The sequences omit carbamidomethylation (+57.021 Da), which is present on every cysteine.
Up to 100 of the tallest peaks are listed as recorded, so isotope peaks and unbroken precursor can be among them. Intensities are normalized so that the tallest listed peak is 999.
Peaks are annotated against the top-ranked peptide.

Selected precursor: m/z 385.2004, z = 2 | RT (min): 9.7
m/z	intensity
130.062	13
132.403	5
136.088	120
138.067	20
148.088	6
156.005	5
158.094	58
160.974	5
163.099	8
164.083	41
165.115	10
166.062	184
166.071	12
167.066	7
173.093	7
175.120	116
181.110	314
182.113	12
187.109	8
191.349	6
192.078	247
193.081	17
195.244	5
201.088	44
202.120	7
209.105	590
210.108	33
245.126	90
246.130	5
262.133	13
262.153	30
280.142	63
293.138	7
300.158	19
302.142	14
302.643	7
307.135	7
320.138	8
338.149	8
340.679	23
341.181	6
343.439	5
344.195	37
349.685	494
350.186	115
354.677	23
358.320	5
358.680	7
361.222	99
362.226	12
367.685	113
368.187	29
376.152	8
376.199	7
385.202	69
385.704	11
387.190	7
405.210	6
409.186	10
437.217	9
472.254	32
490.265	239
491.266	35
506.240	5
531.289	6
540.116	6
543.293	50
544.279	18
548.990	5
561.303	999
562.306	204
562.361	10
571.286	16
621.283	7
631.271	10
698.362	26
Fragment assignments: y1 +R 175.120, y2 +S 262.153, y3 +V 361.222, y4 +E 490.265, y5 +A 561.303, y6 +H 698.362, y6^2+ 349.685, b2 +AH 209.105, b3 +A 280.142, b4 +E 409.186, y1-17 158.094, y2-17 245.126, y3-17 344.195, y4-18 472.254, y5-18 543.293, y5-17 544.279, y6-18^2+ 340.679, b3-18 262.133, a2 181.110, precursor-18^2+ 376.199, precursor^2+ 385.202, internal AE-28 173.093, internal VS 187.109, internal AE 201.088, internal AEV 300.158, internal HAE-18 320.138, internal HAE 338.149, internal AEVS 387.190, internal HAEV 437.217, a2 13C 182.113, b2 13C 210.108, y2-17 13C 246.130, y6-18^2+ 13C 341.181, y6^2+ 13C 350.186, y3 13C 362.226, precursor^2+ 13C 385.704, y4 13C 491.266, y5 13C 562.306
Candidate: AHAEVSR
ID confidence: confident
Lower-ranked matches: none found
Formula: C31H52N12O11
Error: -2.1 ppm
Matched intensity: 79%
Backbone bonds with an ion: 6 of 6
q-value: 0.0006

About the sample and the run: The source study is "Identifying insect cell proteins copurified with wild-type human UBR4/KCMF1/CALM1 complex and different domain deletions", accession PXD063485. Source organism: Trichoplusia ni. enzyme=trypsin. MS2 spectra: HCD, acquired on Orbitrap Exploris 480.